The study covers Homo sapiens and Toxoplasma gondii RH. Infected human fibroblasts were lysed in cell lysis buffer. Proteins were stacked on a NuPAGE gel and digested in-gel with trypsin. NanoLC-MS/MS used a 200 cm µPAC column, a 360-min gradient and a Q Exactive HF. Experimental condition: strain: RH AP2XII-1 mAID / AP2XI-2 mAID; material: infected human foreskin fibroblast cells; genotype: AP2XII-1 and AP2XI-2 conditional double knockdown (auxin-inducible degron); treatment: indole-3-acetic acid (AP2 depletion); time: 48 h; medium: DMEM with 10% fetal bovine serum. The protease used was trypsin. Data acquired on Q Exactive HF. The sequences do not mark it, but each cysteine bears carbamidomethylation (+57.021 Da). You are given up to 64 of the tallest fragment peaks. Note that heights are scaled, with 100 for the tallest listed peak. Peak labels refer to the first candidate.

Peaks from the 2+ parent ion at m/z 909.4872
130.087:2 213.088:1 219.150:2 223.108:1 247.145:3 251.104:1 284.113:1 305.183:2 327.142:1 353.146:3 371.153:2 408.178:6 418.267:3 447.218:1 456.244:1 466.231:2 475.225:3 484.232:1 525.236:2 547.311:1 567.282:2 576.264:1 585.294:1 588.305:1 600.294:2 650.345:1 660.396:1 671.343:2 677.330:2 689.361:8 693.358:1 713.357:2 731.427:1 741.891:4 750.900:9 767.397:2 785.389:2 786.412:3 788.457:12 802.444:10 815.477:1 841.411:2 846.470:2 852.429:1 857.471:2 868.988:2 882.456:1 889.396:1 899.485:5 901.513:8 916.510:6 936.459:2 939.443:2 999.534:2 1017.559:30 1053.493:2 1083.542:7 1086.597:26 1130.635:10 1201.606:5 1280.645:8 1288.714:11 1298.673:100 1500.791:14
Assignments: y3 +ASK at 305.183 | y4 +I at 418.267 | y5 +E at 547.311 | y6 +L at 660.396 | y7 +A at 731.427 | y8 +G at 788.457 | y9 +Q at 916.510 | y10 +T at 1017.559 | y11 +I at 1130.635 | y13 +GT at 1288.714 | y15 +PD at 1500.791 | y15²⁺ at 750.900 | y16²⁺ +A at 786.412 | b2 +VF at 247.145 | y1-NH3 at 130.087 | y9-NH3 at 899.485 | y15-H2O²⁺ at 741.891 | a2 at 219.150
Interpretation: VFAPDGTITQGALEIASK (prob. 0.99)
Calculated monoisotopic mass: 1816.9571 Da
Mass error: +1.5 ppm
Bond coverage: 12 of 17
Source protein: RNA recognition motif-containing protein (BN1205_057470, V4Z4D5)
Residues: 205-222